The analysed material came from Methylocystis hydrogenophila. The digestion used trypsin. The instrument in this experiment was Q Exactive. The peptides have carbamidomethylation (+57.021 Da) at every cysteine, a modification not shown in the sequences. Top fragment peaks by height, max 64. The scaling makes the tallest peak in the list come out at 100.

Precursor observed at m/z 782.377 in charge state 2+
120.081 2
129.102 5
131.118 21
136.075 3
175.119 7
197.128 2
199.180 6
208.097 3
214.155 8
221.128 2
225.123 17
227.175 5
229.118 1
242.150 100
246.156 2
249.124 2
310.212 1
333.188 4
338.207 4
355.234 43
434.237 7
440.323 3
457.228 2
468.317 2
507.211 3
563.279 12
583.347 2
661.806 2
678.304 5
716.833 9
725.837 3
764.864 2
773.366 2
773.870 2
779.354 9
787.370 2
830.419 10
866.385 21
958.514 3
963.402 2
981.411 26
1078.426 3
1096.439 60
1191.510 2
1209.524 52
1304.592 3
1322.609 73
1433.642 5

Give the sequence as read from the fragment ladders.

Neutral precursor mass: 1562.739 Da, from m/z 782.377 at charge 2+.

Beginning at water plus a proton (19.018), read the y ions from the C-terminus:
y1 175.119: +156.101 = R
y2 246.156: +71.037 = A
y3 333.188: +87.032 = S
y4 434.237: +101.049 = T
y5 563.279: +129.042 = E
y6 678.304: +115.025 = D
y7 779.354: +101.050 = T
y8 866.385: +87.031 = S
y9 981.411: +115.026 = D
y10 1096.439: +115.028 = D
y11 1209.524: +113.085 = L/I
y12 1322.609: +113.085 = L/I
Beyond the last y ion, up to the whole peptide (MH+): 241.14 = a gap that may be L/I + Q (this step gives no order)

The b series goes from the N-terminus, and its starting value is a proton (1.007):
b2 242.150: +241.143 = a gap that may be L/I + Q (this step gives no order)
b3 355.234: +113.084 = L/I
b4 468.317: +113.083 = L/I
b5 583.347: +115.030 = D

Sequence with mass gaps: <241.143>LLDDSTDETSAR. I and L are not distinguished.

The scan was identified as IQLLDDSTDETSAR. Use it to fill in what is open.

241.143: IQ, 241.143 by calculation
Whole peptide: calculated 1562.742 Da, measured 1562.739.

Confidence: near certain
Ions assigned:
175.119  y1
199.180  internal LL-CO
214.155  a2
225.123  b2-NH3
227.175  internal LL
229.118  internal LD
242.150  b2
246.156  y2
333.188  y3
338.207  b3-NH3
355.234  b3
434.237  y4
440.323  a4
457.228  internal LLDD
468.317  b4
563.279  y5
583.347  b5
661.806  y12(2+)
678.304  y6
716.833  y13-H2O(2+)
725.837  y13(2+)
773.366  parent-H2O(2+)
773.870  parent-NH3(2+)
779.354  y7
866.385  y8
963.402  y9-H2O
981.411  y9
1078.426  y10-H2O
1096.439  y10
1191.510  y11-H2O
1209.524  y11
1304.592  y12-H2O
1322.609  y12
1433.642  y13-NH3